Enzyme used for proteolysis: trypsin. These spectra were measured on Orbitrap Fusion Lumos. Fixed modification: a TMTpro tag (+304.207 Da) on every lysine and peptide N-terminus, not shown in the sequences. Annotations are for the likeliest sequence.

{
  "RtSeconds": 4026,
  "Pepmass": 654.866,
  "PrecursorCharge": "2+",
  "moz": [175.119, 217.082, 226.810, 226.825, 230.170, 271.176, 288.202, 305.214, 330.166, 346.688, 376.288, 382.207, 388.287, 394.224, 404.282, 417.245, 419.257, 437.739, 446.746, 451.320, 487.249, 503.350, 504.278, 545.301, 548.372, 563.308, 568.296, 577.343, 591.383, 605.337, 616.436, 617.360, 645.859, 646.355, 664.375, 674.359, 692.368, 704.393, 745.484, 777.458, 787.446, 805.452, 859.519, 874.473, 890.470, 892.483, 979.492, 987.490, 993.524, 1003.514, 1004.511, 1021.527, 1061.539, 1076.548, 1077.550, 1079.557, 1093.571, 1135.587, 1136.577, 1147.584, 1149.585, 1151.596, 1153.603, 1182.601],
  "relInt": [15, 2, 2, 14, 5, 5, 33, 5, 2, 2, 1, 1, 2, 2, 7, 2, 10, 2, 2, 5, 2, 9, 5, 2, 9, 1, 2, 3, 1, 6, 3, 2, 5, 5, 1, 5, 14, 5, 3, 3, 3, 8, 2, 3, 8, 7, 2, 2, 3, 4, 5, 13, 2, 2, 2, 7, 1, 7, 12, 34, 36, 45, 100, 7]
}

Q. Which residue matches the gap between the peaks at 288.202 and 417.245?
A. The observed gap, 129.043, agrees with the residue mass of glutamate (E), 129.043.

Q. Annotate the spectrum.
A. y1 +R 175.12 | y2 +L 288.20 | y3 +E 417.25 | y4 +S 504.28 | y5 +I 617.36 | y6 +S 704.39 | y7 +W 890.47 | b1 +N 419.26 | b2 +W 605.34 | b3 +S 692.37 | b4 +I 805.45 | b5 +S 892.48 | b6 +E 1021.53 | y2-NH3 271.18 | y4-NH3 487.25 | b3-H2O 674.36 | b4-H2O 787.45 | b5-H2O 874.47 | b6-H2O 1003.51 | a2 577.34 | a3 664.38 | a4 777.46 | a6 993.52 | precursor-H2O++ 645.86 | precursor-NH3++ 646.36 | int. ISE 330.17 | tag ion 305.21

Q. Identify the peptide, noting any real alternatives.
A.
- NWSISELR, near certain